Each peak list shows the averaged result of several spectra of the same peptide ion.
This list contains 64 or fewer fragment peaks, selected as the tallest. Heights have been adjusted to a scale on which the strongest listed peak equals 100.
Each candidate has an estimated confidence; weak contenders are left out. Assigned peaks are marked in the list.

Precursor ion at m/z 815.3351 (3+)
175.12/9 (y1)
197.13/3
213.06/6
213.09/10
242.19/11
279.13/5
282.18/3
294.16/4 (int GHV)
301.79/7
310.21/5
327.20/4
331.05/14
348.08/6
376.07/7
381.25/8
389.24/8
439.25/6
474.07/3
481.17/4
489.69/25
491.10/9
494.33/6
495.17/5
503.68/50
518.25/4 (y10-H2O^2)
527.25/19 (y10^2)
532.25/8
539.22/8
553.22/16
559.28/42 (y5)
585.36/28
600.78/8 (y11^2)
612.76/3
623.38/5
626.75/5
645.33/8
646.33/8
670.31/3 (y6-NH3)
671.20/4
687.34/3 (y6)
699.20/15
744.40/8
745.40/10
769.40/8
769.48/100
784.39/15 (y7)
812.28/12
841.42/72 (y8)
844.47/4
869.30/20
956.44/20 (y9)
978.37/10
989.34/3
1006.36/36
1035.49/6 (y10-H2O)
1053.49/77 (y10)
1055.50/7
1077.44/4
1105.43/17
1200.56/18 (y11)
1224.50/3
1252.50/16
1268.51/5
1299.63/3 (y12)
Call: C(cam)GNCDAH(ph)LGHVFPDGPQPTGER
Estimated confidence: fairly confident, 90%
Modified residues: carbamidomethylation on C1 and phosphorylation on H7 | Molecular formula: C98H147N32O36PS2 | Calculated mass: 2442.9835 Da | Explained intensity: 34% | Cleavages seen: 9 of 21 | Protein match: Peptide methionine sulfoxide reductase MsrB (msrB, P0A746) | Location: 95-116 | Taxon: Escherichia coli | Order taken from the database: C1-H10, P18-E21

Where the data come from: The sample under study is from Escherichia coli. The experiment used HCD for fragmentation.